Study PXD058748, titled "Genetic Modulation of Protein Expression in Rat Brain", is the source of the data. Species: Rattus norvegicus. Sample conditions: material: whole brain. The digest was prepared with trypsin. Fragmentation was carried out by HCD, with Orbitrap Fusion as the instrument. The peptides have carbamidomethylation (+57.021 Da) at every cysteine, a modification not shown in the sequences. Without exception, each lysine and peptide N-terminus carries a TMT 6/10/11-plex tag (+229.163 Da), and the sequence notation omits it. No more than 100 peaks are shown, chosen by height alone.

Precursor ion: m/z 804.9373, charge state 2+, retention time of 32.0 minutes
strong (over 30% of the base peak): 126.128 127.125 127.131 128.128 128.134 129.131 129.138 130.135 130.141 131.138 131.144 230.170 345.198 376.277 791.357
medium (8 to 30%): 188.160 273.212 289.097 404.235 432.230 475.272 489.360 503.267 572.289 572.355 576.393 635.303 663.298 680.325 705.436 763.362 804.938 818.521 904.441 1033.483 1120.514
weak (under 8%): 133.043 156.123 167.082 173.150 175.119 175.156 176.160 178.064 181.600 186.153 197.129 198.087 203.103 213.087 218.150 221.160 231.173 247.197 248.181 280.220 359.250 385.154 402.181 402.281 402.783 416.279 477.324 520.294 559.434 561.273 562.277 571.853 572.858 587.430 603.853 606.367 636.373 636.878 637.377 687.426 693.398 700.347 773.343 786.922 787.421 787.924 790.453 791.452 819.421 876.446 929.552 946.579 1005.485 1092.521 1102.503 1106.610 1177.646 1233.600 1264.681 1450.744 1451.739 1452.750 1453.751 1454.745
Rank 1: DSACQLESLK
Reliability: high
Also possible: none found
PTMs: only the fixed ones | Calculated monoisotopic mass: 1607.8595 Da | Intensity explained: 84% | Bond coverage: 9 of 9 | Protein match: Ribonuclease inhibitor (Rnh1, P29315) | Precursor neutral mass: 1607.860 Da | Residues the ladder does not order: none
Explained peaks:
| m/z | ion |
|---|---|
| 126.128 | tag reporter |
| 127.125 | tag reporter |
| 127.131 | tag reporter |
| 128.128 | tag reporter |
| 128.134 | tag reporter |
| 129.131 | tag reporter |
| 129.138 | tag reporter |
| 130.135 | tag reporter |
| 130.141 | tag reporter |
| 131.138 | tag reporter |
| 131.144 | tag reporter |
| 133.043 | imm. C(cam) |
| 230.170 | cleaved tag |
| 231.173 | cleaved tag 13C |
| 289.097 | internal CQ |
| 345.198 | b1 |
| 359.250 | y1-17 |
| 376.277 | y1 |
| 402.181 | internal CQL |
| 404.235 | a2 |
| 432.230 | b2 |
| 475.272 | a3 |
| 489.360 | y2 |
| 503.267 | b3 |
| 576.393 | y3 |
| 635.303 | a4 |
| 663.298 | b4 |
| 687.426 | y4-18 |
| 705.436 | y4 |
| 763.362 | a5 |
| 773.343 | b5-18 |
| 791.357 | b5 |
| 804.938 | precursor(2+) |
| 818.521 | y5 |
| 876.446 | a6 |
| 904.441 | b6 |
| 929.552 | y6-17 |
| 946.579 | y6 |
| 1005.485 | a7 |
| 1033.483 | b7 |
| 1092.521 | a8 |
| 1102.503 | b8-18 |
| 1106.610 | y7 |
| 1120.514 | b8 |
| 1177.646 | y8 |
| 1233.600 | b9 |
| 1264.681 | y9 |